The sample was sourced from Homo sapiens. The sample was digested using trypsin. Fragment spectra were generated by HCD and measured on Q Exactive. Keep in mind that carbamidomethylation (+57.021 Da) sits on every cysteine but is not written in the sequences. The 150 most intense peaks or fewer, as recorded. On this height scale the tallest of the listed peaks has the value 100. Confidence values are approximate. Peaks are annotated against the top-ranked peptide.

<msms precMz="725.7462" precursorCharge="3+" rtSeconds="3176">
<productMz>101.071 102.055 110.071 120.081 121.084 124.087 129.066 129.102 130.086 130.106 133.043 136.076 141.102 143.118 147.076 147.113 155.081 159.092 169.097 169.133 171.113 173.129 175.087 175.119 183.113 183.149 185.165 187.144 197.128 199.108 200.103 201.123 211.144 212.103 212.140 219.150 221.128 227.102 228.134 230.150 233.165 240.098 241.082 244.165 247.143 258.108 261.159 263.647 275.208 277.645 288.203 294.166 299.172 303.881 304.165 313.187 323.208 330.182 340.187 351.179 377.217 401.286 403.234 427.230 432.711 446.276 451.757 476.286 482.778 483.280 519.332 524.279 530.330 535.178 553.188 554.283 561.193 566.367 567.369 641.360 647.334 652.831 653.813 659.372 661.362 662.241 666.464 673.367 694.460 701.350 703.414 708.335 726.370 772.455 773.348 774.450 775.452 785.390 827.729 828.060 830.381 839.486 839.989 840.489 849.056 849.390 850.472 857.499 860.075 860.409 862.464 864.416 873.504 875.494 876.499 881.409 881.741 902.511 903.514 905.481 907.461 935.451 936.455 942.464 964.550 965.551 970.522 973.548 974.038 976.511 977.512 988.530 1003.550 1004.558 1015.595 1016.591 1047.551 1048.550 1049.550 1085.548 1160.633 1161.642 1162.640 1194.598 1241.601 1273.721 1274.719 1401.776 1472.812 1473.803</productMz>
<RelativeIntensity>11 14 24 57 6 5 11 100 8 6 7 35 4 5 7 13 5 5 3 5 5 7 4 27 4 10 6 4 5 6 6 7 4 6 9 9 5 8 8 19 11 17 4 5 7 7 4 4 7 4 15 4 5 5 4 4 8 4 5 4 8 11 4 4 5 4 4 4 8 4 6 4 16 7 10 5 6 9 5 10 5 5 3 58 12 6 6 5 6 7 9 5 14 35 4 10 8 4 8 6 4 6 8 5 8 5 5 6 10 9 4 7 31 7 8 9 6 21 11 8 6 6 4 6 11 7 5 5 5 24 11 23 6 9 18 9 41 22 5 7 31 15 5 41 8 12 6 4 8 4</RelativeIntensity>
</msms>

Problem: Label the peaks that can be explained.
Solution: 147.11 = y(1)+, 275.21 = y(2)+, 519.33 = y(4)+, 905.48 = y(7)+, 976.51 = y(8)+, 1047.55 = y(9)+, 524.28 = y(9)++, 1160.63 = y(10)+, 1273.72 = y(11)+, 1401.78 = y(12)+, 1472.81 = y(13)+, 850.47 = y(16)++, 973.55 = y(18)++, 230.15 = b(2)+, 377.22 = b(3)+, 476.29 = b(4)+, 703.41 = b(7)+, 774.45 = b(8)+, 902.51 = b(9)+, 451.76 = b(9)++, 1015.60 = b(10)+, 129.10 = y(1)-H2O+, 130.09 = y(1)-NH3+, 212.14 = b(2)-H2O+, 228.13 = internal GGI, 299.17 = internal GGIA, 304.17 = internal FVG, 313.19 = internal IAQ, 101.07 = Imm-Q, 102.06 = Imm-E, 120.08 = Imm-F, 121.08 = Imm-F 13C, 130.11 = y(1)-H2O+ 13C, 775.45 = b(8)+ 13C, 903.51 = b(9)+ 13C, 977.51 = y(8)+ 13C, 1016.59 = b(10)+ 13C, 1048.55 = y(9)+ 13C, 1049.55 = y(9)+ 13C2, 1161.64 = y(10)+ 13C, 1162.64 = y(10)+ 13C2, 1274.72 = y(11)+ 13C, 1473.80 = y(13)+ 13C

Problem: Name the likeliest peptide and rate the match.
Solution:
  TKFVGGIAQIIAAQEEMLKK (99%)

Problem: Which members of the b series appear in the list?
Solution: b2, b3, b4, b7, b8, b9 and b10.

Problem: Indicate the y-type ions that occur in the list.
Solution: y1, y2, y4, y7, y8, y9, y10, y11, y12, y13, y16 and y18.

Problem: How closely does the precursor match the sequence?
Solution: The mass error is +1.6 ppm, as the calculated m/z is 725.7450.

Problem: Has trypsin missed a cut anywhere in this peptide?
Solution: 2 (after K2 and K19).